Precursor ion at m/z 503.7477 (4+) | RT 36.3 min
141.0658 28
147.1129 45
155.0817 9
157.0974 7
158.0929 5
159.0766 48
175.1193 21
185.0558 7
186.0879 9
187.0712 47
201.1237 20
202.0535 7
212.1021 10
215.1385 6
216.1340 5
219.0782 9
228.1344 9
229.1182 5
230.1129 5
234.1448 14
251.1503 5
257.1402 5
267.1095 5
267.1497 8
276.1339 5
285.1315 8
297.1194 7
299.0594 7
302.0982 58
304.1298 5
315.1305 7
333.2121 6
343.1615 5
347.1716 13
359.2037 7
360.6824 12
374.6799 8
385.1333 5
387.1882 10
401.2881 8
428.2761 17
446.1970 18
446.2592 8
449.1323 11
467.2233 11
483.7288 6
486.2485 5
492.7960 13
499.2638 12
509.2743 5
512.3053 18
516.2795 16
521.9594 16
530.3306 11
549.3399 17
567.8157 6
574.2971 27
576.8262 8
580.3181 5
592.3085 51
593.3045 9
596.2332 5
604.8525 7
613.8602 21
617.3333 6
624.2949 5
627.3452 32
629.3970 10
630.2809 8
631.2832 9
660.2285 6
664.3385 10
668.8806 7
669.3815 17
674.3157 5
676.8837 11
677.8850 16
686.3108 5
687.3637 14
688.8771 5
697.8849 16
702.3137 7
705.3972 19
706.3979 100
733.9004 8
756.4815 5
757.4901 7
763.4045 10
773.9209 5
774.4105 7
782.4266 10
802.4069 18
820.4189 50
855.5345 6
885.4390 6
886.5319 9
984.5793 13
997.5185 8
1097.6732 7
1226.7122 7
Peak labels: 627.3452 y10^2+; 175.1193 y1; 512.3053 y8^2+; 521.9594 y13^3+; 449.1323 b4; 676.8837 y11^2+; 530.3306 y4; 629.3970 y5; 782.4266 y13^2+; 219.0782 b2; 886.5319 y7; 155.0817 b2-CH4SO; 733.9004 y12^2+; 576.8262 y9^2+; 401.2881 y3; 757.4901 y6; 567.8157 y9-H2O^2+; 660.2285 b6; 385.1333 b4-CH4SO; 773.9209 y13-NH3^2+; 158.0929 y1-NH3; 596.2332 b6-CH4SO
Top hit: AM[Oxidation]DDPNVTEHEKVELLR
Estimated probability: 0.99
Elemental formula: C84H138N24O31S | Calculated monoisotopic mass: 2010.9681 Da | Precursor error: -3.2 ppm | Share of listed intensity explained: 18% | Cleavages seen: 13 of 16 | Precursor neutral mass: 2010.962 Da
Probably mixed in: VGQEIEVRPGIVSK [z=3] - 147.1129 y1; 157.0974 b2; 234.1448 y2; 333.2121 y3; 855.5345 y8; 984.5793 y9; 1097.6732 y10; 1226.7122 y11

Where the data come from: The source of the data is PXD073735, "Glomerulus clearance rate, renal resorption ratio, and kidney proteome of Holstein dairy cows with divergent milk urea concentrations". The sample under study is from Bos taurus. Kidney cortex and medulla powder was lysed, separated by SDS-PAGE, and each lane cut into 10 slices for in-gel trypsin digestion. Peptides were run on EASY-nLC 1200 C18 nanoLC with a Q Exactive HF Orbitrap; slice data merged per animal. Sample conditions: strain: German Holstein; material: kidney cortex and medulla; medium: total mixed ration, 15% crude protein. The protein sample was treated with trypsin for digestion. Measurements were performed with Q Exactive HF as the instrument.